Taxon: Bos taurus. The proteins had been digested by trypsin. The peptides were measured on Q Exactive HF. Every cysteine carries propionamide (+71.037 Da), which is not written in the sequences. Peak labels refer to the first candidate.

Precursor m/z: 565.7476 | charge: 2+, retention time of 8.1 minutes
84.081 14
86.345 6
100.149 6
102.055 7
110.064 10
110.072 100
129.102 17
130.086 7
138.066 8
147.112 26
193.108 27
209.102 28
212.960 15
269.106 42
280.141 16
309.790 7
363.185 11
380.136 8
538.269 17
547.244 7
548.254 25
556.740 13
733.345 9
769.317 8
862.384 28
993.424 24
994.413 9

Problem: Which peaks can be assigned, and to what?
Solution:
110.072	H immonium
269.106	b2
862.384	y8
147.112	y1
993.424	y9
129.102	y1-H2O
84.081	K-NH3 immonium
556.740	p-H2O++
363.185	y3
733.345	y7
380.136	b3-H2O
130.086	y1-NH3
102.055	E immonium

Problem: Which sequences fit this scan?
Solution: HMENANASEK
Estimated confidence: confident, 99%

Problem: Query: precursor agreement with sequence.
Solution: Referenced to the computed m/z of 565.7484, the error is -1.4 ppm.

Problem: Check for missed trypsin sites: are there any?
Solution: There are none.

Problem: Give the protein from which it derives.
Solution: LIM domain and actin binding 1 (LIMA1, A0A3Q1MSV9), residues 687 to 696.